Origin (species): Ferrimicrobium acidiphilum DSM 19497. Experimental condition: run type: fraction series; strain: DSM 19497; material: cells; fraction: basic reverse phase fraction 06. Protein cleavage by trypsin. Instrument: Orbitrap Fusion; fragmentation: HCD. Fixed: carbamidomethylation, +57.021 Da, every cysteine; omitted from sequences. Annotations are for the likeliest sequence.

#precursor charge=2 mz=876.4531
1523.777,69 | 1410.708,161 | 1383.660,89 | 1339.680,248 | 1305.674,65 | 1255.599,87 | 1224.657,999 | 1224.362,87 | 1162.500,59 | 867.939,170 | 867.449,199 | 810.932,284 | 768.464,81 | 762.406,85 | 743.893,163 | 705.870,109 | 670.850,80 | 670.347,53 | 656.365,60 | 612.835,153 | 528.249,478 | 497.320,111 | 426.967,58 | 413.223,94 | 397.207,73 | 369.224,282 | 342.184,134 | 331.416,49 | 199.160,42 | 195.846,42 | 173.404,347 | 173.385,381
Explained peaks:
369.224: y3 +PPR
497.320: y4 +K
768.464: y7 +ATV
1224.657: y11
612.835: y11++
1339.680: y12 +D
670.347: y12++
1410.708: y13 +A
705.870: y13++
1523.777: y14 +L
762.406: y14++
810.932: y15++ +P
342.184: b3 +MPL
413.223: b4 +A
528.249: b5 +D
1255.599: b12
1383.660: b13 +K
867.449: precursor-H2O++
867.939: precursor-NH3++
397.207: int(PLAD)
670.850: y12++ 13C
Peptide: MPLADPTEQ[Deamidated]ATVKPPR
Match probability: 95%
Modified residues: deamidation on Q9; Chemical formula: C76H126N20O25S; Precursor error: -0.4 ppm; Bond coverage: 8 of 15; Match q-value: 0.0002; Protein match: Menaquinol-cytochrome c reductase cytochrome c subunit (qcrC, A0A0D8FWD7); Protein positions: 122-137; Protein's organism: Ferrimicrobium acidiphilum; Observed mass: 1750.892 Da; Residues the ladder does not order: P6-Q9, A10-V12, P14-R16